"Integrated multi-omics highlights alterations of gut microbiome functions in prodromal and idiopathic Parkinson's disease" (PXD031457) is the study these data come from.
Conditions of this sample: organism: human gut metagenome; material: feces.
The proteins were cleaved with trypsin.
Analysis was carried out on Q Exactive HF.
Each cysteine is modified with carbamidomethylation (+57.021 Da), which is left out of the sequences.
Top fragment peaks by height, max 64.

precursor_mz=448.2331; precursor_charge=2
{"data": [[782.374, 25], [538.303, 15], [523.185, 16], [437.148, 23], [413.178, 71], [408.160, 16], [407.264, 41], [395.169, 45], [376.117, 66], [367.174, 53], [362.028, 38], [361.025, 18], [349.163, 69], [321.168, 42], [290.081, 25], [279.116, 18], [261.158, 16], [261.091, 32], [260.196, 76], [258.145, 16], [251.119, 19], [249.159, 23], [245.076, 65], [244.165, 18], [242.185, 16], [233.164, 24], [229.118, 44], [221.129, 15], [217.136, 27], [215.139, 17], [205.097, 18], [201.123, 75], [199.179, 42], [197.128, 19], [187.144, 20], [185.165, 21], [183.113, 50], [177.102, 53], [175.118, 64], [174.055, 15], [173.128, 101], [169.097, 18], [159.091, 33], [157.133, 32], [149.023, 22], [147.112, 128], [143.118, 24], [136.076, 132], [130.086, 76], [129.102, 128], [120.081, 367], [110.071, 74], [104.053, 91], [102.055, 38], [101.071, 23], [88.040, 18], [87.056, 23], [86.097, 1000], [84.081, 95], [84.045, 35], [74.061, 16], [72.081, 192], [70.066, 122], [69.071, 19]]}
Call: LDEMFLK
Estimated confidence: 99%
Next best: none
Mods: none
Explained intensity: 61%
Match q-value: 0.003
Precursor neutral mass: 894.452 Da
Peaks accounted for: Imm-E-H2O at 84.045; Imm-K-NH3 at 84.081; Imm-L/I at 86.097; Imm-D at 88.040; Imm-E at 102.055; Imm-M at 104.053; Imm-F at 120.081; y1-H2O at 129.102; y1-NH3 at 130.086; y1 at 147.112; a2 at 201.123; b2 at 229.118; internal FL-CO at 233.164; y2-H2O at 242.185; internal DE at 245.076; internal MF-CO at 251.119; y2 at 260.196; internal EM at 261.091; internal FL at 261.158; internal MF at 279.116; internal DEM at 376.117; y3 at 407.264; internal EMF at 408.160; internal DEMF at 523.185; y4 at 538.303; y6 at 782.374